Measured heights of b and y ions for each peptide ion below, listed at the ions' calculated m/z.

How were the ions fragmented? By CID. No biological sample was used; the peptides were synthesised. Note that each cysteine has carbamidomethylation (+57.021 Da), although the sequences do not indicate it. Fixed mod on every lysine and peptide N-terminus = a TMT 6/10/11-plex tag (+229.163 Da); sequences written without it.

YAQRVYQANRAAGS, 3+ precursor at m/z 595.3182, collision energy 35
374.719	36	b4++
393.234	19	b1+
424.253	7	b5++
461.247	5	y5+
464.271	29	b2+
505.785	24	b6++
569.814	36	b7++
575.290	100	y6+
605.333	24	b8++
646.327	38	y7+
660.842	7	y12++
662.354	36	b9++
696.361	38	y13++
740.405	5	b10++
774.385	26	y8+
775.923	14	b11++
937.449	33	y9+
1036.517	17	y10+

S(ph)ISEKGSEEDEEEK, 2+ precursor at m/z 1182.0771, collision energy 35
376.276	19	y1+
397.169	1	b1+
505.318	23	y2+
510.253	2	b2+
597.285	1	b3+
612.277	1	y8++
634.361	20	y3+
678.844	1	b8++
726.327	8	b4+
743.366	1	b9++
763.404	100	y4+
800.879	4	b10++
819.417	17	y10++
878.430	22	y5+
883.938	6	y11++
927.454	15	y12++
929.922	1	b12++
983.997	49	y13++
994.443	18	b13++
1007.473	22	y6+
1083.585	13	b5+
1136.516	24	y7+
1140.607	7	b6+
1223.548	10	y8+
1280.569	21	y9+
1356.681	8	b8+
1485.724	9	b9+
1600.751	27	b10+
1637.827	21	y10+
1729.793	4	b11+
1766.870	3	y11+
1853.902	14	y12+
1858.836	3	b12+
1966.986	6	y13+
1987.879	8	b13+

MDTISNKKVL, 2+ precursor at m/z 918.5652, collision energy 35
361.211	6	b1+
476.238	35	b2+
530.368	2	y5++
573.884	13	y6++
577.285	14	b3+
588.428	9	y3+
624.855	5	b7++
630.426	6	y7++
680.950	51	y8++
690.369	12	b4+
738.464	11	y9++
777.401	7	b5+
803.484	100	b8++
853.018	77	b9++
891.444	6	b6+
945.686	9	y4+
1059.729	9	y5+
1146.761	31	y6+
1248.702	7	b7+
1259.845	9	y7+
1360.893	34	y8+
1475.920	9	y9+

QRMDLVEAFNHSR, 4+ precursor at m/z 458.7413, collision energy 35
175.119	11	y1+
200.109	7	y3++
244.458	1	y6+++
257.130	11	y4++
262.151	17	y2+
287.472	1	y7+++
323.189	2	b3++
330.664	11	y5++
358.229	7	b1+
366.183	28	y6++
380.702	74	b4++
396.532	2	y10+++
399.210	28	y3+
430.704	15	y7++
437.244	20	b5++
440.212	32	y11+++
480.238	9	y8++
486.779	20	b6++
492.246	2	y12+++
513.253	37	y4+
514.330	34	b2+
524.271	13	b11+++
536.780	17	y9++
551.300	100	b7++
553.282	13	b12+++
586.818	99	b8++
594.294	4	y10++
660.321	43	y5+
717.374	23	b10++
731.358	3	y6+
760.397	3	b4+
860.401	2	y7+

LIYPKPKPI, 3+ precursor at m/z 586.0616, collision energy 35
229.155	6	y2+
342.236	2	y4++
343.254	29	b1+
456.338	38	b2+
520.865	15	y5++
537.360	84	b5++
569.392	100	y6++
619.402	29	b3+
650.923	68	y7++
683.465	51	y4+
707.465	56	y8++
764.515	60	b7++
1040.723	2	y5+
1073.712	3	b5+
1137.776	7	y6+

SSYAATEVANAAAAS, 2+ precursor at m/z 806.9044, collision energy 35
248.124	25	y3+
319.161	12	y4+
504.241	12	y6+
567.298	50	b3+
575.278	37	y7+
638.335	37	b4+
674.347	100	y8+
709.372	100	b5+
904.437	25	y10+
939.462	50	b7+
1038.531	62	b8+
1109.568	87	b9+
1223.611	12	b10+
1294.648	25	b11+
1365.685	62	b12+
1436.722	25	b13+

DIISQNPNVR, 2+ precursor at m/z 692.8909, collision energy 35
274.187	4	y2+
345.197	96	b1+
388.230	2	y3+
407.712	2	y7++
458.281	76	b2+
485.283	45	y4+
520.796	1	y9++
571.365	81	b3+
599.326	23	y5+
658.397	21	b4+
727.385	20	y6+
786.456	32	b5+
814.417	98	y7+
900.499	100	b6+
927.501	83	y8+
997.552	3	b7+
1040.585	76	y9+
1111.594	14	b8+
1210.663	27	b9+